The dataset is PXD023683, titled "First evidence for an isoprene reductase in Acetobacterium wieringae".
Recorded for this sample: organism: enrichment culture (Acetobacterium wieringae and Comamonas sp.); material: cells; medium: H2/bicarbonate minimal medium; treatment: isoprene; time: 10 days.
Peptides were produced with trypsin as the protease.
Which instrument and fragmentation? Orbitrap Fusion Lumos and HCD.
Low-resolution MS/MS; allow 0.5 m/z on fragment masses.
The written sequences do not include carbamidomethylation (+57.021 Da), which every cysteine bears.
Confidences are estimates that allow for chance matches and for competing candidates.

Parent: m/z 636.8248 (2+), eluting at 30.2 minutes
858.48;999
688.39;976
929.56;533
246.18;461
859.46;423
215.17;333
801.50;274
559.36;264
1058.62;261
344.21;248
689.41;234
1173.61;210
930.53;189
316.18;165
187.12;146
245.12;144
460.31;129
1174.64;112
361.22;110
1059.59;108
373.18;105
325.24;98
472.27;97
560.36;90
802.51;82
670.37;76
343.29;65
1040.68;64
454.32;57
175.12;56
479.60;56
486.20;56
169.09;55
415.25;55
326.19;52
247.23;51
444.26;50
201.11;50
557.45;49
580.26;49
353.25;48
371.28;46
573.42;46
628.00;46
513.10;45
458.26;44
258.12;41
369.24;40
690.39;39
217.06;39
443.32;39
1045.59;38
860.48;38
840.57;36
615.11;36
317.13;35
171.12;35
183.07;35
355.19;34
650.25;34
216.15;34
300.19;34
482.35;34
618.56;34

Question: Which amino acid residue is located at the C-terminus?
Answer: Arginine, i.e. R.

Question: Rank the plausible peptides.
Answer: VDEAGIEVVDAR, 0.99

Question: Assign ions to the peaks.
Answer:
858.48: y8
688.39: y6
929.56: y9
246.18: y2
859.46: y8 M+1
215.17: b2
801.50: y7
559.36: y5
1058.62: y10
344.21: b3
689.41: y6 M+1
1173.61: y11
930.53: y9 M+1
316.18: a3
187.12: a2
460.31: y4
1174.64: y11 M+1
361.22: y3
1059.59: y10 M+1
472.27: b5
560.36: y5 M+1
802.51: y7 M+1
670.37: y6-18
343.29: y3-18
1040.68: y10-18
454.32: b5-18
175.12: y1
415.25: b4
444.26: a5
628.00: p-18^2
443.32: y4-17
840.57: y8-18

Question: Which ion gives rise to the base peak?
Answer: Peak m/z 858.48 -> y8: the last 8 residues (GIEVVDAR), charge 1+.

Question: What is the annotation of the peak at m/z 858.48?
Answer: The peak at m/z 858.48 is the ion y8, which here means the last 8 residues (GIEVVDAR), charge 1+.

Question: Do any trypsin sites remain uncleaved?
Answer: No.

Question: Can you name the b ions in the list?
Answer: b2, b3, b4 and b5.